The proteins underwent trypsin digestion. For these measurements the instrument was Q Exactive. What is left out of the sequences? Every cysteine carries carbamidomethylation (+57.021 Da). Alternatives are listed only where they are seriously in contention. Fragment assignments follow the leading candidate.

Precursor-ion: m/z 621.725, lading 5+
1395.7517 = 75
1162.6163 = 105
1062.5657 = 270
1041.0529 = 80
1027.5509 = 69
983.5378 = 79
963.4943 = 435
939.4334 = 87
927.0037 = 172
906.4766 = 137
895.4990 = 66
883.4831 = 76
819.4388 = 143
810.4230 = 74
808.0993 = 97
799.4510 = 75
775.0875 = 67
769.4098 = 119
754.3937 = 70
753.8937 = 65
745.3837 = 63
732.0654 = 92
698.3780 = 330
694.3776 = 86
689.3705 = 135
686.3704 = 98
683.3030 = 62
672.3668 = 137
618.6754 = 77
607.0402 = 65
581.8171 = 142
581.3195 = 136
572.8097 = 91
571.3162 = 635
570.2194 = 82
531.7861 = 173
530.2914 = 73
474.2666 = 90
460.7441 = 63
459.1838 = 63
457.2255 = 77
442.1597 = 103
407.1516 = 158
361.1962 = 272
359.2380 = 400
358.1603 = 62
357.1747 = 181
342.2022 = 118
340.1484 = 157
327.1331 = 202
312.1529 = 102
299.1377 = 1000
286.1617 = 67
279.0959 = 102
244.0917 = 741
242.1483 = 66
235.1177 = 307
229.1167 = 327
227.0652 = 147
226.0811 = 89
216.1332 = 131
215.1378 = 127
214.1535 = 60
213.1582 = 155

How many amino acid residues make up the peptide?
It contains 27 residues.

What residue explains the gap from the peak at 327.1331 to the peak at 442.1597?
The residue mass of aspartate (D) is 115.0269, which matches the gap of 115.0266.

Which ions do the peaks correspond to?
359.2380: y3, 474.2666: y4, 571.3162: y5, 286.1617: y5 2+, 672.3668: y6, 906.4766: y8, 963.4943: y9, 1062.5657: y10, 531.7861: y10 2+, 581.3195: y11 2+, 1395.7517: y13, 698.3780: y13 2+, 819.4388: y15 2+, 883.4831: y16 2+, 927.0037: y17 2+, 983.5378: y18 2+, 1041.0529: y19 2+, 694.3776: y19 3+, 732.0654: y20 3+, 775.0875: y21 3+, 808.0993: y22 3+, 327.1331: b2, 442.1597: b3, 570.2194: b4, 683.3030: b5, 572.8097: y11-NH3 2+, 689.3705: y13-H2O 2+, 753.8937: y14-H2O 2+, 754.3937: y14-NH3 2+, 810.4230: y15-H2O 2+, 299.1377: a2, 213.1582: internal-IV, 214.1535: internal-QI-CO, 216.1332: internal-SK, 229.1167: internal-VE, 235.1177: internal-PH, 242.1483: internal-QI, 244.0917: internal-DQ, 279.0959: internal-YD, 340.1484: internal-EID-H2O, 342.2022: internal-IVE, 357.1747: internal-DQI, 358.1603: internal-EID, 407.1516: internal-YDQ, 457.2255: internal-VEID, 581.8171: y11 2+ isotope

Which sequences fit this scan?
YYDQIVEIDLSKLEPHVVGPHTPDLAR (prob. 99%)

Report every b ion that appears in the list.
b2, b3, b4 and b5.

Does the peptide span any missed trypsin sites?
Yes; the enzyme missed 1, after K12.

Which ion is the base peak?
What appears at m/z 299.1377 is a2, namely the first 2 residues (YY), charge 1+, minus CO.